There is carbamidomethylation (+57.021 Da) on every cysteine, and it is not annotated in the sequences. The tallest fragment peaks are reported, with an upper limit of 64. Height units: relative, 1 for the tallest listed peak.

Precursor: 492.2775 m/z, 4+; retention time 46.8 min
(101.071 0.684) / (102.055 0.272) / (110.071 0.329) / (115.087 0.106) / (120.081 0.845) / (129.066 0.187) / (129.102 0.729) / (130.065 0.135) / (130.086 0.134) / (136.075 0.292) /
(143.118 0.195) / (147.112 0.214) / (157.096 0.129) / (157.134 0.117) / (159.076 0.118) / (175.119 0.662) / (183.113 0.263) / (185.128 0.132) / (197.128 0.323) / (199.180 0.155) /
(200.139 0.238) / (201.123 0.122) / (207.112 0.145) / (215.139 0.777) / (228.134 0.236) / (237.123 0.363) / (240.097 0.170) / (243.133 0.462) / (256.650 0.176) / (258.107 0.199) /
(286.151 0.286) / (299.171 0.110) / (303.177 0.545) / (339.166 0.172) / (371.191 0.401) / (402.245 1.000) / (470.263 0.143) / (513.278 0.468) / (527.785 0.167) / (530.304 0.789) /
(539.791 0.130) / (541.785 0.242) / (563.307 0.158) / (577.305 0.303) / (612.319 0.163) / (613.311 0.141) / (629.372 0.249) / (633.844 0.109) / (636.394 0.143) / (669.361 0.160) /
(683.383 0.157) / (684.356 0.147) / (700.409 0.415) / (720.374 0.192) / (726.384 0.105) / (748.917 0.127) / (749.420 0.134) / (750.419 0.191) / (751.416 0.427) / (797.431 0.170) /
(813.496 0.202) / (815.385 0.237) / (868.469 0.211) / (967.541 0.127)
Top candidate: LEQVAFKEHALAVQVQR
ID confidence: near certain
Chemical formula: C88H144N26O25
Intensity explained: 62%
Source protein: Cilia- and flagella-associated protein 45 (CFAP45, Q9UL16)
Location: 425-441
Species: Homo sapiens
Neutral mass: 1965.081 Da
Annotated peaks:
(101.071 0.684) "immonium Q" / (102.055 0.272) "immonium E" / (110.071 0.329) "immonium H" / (115.087 0.106) "?" / (120.081 0.845) "immonium F" / (129.066 0.187) "?" / (129.102 0.729) "?" / (130.065 0.135) "?" / (130.086 0.134) "?" / (136.075 0.292) "?" /
(143.118 0.195) "?" / (147.112 0.214) "?" / (157.096 0.129) "?" / (157.134 0.117) "int. AL-CO" / (159.076 0.118) "?" / (175.119 0.662) "y1+" / (183.113 0.263) "?" / (185.128 0.132) "int. AL" / (197.128 0.323) "?" / (199.180 0.155) "?" /
(200.139 0.238) "int. QV-CO" / (201.123 0.122) "?" / (207.112 0.145) "?" / (215.139 0.777) "a2+" / (228.134 0.236) "int. QV" / (237.123 0.363) "?" / (240.097 0.170) "int. EQ-H2O" / (243.133 0.462) "b2+" / (256.650 0.176) "?" / (258.107 0.199) "int. EQ" /
(286.151 0.286) "y2-NH3+" / (299.171 0.110) "int. QVA" / (303.177 0.545) "y2+" / (339.166 0.172) "?" / (371.191 0.401) "b3+" / (402.245 1.000) "y3+" / (470.263 0.143) "b4+" / (513.278 0.468) "y4-NH3+" / (527.785 0.167) "?" / (530.304 0.789) "y4+" /
(539.791 0.130) "?" / (541.785 0.242) "b9++" / (563.307 0.158) "?" / (577.305 0.303) "b10++" / (612.319 0.163) "?" / (613.311 0.141) "?" / (629.372 0.249) "y5+" / (633.844 0.109) "b11++" / (636.394 0.143) "?" / (669.361 0.160) "b12++" /
(683.383 0.157) "y6-NH3+" / (684.356 0.147) "?" / (700.409 0.415) "y6+" / (720.374 0.192) "?" / (726.384 0.105) "?" / (748.917 0.127) "y13++" / (749.420 0.134) "y13++ iso1" / (750.419 0.191) "?" / (751.416 0.427) "?" / (797.431 0.170) "?" /
(813.496 0.202) "y7+" / (815.385 0.237) "?" / (868.469 0.211) "?" / (967.541 0.127) "?"

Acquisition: Taxon: Homo sapiens. Enzyme: trypsin. Tandem mass spectra were obtained by HCD.